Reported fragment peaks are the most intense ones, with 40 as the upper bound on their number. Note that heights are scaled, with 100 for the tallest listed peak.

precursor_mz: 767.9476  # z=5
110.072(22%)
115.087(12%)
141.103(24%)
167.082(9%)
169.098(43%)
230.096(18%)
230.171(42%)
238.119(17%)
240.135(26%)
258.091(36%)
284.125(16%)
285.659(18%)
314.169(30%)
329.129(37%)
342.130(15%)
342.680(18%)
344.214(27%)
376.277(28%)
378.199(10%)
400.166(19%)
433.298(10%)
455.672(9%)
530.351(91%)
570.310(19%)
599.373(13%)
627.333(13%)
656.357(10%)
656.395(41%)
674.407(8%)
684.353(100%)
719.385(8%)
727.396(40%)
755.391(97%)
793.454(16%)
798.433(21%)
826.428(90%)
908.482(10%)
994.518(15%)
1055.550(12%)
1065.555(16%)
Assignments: nothing assigned
Best hit: unidentified

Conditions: Species: Mus musculus. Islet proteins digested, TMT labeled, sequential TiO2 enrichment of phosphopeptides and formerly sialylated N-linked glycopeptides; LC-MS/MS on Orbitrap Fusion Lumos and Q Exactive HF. Sample conditions: strain: C57BL/6J; material: pancreatic islets.